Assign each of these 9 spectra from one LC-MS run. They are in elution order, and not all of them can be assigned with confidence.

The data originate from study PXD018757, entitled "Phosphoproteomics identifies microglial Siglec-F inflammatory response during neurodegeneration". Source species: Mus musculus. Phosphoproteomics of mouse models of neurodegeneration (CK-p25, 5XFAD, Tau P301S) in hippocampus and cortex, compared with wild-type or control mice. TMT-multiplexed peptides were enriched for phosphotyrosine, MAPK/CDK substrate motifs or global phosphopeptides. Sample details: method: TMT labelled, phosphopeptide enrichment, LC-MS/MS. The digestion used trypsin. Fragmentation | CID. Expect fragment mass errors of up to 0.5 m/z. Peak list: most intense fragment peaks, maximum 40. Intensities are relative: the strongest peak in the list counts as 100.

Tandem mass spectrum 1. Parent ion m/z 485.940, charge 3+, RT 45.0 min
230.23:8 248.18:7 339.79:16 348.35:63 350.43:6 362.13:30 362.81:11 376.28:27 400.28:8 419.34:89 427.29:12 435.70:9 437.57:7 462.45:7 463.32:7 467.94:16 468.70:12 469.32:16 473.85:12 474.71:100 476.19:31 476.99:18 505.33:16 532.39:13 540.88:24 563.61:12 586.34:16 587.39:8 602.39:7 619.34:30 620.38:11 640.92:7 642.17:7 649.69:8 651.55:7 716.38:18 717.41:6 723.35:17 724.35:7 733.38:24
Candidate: [TMT6plex]-GIWHNNEK[TMT6plex], probability 0.95
Organism: Mus musculus; Precursor neutral mass: 1454.798 Da
Assigned peaks: y1 (376.28), y2 (505.33), y3 (619.34), y4 (733.38), y5++ (435.70), b2 (400.28), b3 (586.34), b4 (723.35), b4++ (362.13), b5++ (419.34), b6++ (476.19), b7++ (540.88), y3-NH3 (602.39), y4-NH3 (716.38), b3 M+1 (587.39), y3 M+1 (620.38), y4-NH3 M+1 (717.41), b4 M+1 (724.35)

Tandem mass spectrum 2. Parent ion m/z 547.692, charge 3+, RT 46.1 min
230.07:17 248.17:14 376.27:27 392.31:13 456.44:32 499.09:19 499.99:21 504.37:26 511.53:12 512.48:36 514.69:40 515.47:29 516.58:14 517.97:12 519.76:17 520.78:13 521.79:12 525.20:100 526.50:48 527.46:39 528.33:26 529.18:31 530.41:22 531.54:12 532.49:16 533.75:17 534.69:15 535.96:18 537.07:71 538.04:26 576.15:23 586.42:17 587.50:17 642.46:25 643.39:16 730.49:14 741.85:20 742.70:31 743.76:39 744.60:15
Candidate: [TMT6plex]-K[TMT6plex]PVQSGPLK[TMT6plex], probability 0.85
Organism: Mus musculus; Precursor neutral mass: 1640.054 Da
Assigned peaks: y1 (376.27), y3 (586.42), y5 (730.49), b3++ (392.31), b4++ (456.44), b5++ (499.99)

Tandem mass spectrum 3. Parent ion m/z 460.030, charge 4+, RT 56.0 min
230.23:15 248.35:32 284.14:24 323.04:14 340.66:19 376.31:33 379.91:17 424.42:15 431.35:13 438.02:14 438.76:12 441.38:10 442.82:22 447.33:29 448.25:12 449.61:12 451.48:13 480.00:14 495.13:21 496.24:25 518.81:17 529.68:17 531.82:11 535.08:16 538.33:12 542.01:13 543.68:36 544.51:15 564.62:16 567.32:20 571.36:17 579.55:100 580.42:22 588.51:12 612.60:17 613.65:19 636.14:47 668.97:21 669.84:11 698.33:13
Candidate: [TMT6plex]-EHALAQAELLK[TMT6plex]R, probability 0.70
Precursor neutral mass: 1836.091 Da
Assigned peaks: y6++ (480.00), y7++ (543.68), y8++ (579.55), y9++ (636.14), b2 (496.24), b3 (567.32), b3++ (284.14), b4++ (340.66), b5++ (376.31)

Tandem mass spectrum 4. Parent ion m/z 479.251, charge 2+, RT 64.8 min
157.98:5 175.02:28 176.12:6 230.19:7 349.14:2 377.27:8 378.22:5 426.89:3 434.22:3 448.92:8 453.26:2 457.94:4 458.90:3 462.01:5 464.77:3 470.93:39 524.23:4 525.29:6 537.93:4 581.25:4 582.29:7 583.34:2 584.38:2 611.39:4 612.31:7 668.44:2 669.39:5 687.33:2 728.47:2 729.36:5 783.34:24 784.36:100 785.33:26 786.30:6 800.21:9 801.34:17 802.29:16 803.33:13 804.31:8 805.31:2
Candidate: unknown
Precursor neutral mass: 956.487 Da

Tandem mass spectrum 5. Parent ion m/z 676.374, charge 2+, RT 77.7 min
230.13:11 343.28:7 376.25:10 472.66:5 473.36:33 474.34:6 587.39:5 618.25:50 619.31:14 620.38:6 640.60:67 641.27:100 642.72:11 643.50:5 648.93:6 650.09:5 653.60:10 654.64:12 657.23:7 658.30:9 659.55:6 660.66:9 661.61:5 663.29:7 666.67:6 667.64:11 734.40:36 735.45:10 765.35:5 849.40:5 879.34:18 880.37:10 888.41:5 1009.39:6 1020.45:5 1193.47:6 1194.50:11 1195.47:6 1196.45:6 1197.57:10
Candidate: [TMT6plex]-LC[Carbamidomethyl]DFNPK[TMT6plex], probability 0.98
Precursor neutral mass: 1350.733 Da
Assigned peaks: y1 (376.25), y2 (473.36), y3 (587.39), y4 (734.40), y5 (849.40), y6 (1009.39), b1 (343.28), b3 (618.25), b4 (765.35), b5 (879.34), precursor-H2O++ (667.64), y2 M+1 (474.34), b3 M+1 (619.31), y4 M+1 (735.45), b5 M+1 (880.37)

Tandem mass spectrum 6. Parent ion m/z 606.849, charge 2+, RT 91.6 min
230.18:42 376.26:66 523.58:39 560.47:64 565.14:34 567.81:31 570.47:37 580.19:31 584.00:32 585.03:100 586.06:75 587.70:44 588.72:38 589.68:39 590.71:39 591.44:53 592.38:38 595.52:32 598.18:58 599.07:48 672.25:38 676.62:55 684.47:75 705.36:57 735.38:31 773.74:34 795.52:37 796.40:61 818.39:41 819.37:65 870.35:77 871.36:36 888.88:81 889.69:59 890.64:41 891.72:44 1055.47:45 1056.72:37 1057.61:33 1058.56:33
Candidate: [TMT6plex]-IFTNLYGR, probability 0.55
Precursor neutral mass: 1211.683 Da
Assigned peaks: y7 (870.35), b3 (591.44), b4 (705.36), b5 (818.39), precursor-H2O++ (598.18), y7 M+1 (871.36)

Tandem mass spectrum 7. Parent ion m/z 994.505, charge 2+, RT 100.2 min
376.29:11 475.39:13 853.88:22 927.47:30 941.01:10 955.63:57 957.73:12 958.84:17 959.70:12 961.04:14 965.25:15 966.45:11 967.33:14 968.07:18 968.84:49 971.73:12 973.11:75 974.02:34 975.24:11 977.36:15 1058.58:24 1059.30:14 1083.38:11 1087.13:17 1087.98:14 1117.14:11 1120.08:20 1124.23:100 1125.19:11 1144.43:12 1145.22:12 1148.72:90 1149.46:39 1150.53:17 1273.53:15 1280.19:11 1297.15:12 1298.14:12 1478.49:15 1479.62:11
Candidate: no confident match
Precursor neutral mass: 1986.995 Da

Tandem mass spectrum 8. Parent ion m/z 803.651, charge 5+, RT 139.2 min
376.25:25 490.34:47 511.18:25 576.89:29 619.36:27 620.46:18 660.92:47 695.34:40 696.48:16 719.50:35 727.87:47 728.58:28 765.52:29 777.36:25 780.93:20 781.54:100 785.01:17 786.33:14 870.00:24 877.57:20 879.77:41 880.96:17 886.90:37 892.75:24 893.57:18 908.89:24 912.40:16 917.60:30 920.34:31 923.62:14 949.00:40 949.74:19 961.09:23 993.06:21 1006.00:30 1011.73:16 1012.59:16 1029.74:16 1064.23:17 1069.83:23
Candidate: [TMT6plex]-IAPALISSGISVVEQEK[TMT6plex]LDNLMLELDGTENK[TMT6plex], probability 0.90
Organism: Mus musculus; Precursor neutral mass: 4013.219 Da
Assigned peaks: y1 (376.25), y2 (490.34), y3 (619.36), y5 (777.36), y14++ (917.60), y25+++ (1069.83), b3 (511.18), b5 (695.34), b16++ (912.40), b7-H2O (877.57), y23+++ or a9 (1011.73), b5 M+1 (696.48)

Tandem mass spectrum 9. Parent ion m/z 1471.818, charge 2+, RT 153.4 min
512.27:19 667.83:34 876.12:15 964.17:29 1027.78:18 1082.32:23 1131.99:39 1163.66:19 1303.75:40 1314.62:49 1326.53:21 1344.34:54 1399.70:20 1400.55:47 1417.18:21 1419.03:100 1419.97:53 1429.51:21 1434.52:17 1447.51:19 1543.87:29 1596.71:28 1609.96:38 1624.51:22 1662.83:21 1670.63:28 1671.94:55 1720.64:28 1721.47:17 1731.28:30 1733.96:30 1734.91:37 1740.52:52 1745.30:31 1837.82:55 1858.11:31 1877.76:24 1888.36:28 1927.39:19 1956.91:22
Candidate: no confident match
Precursor neutral mass: 2941.621 Da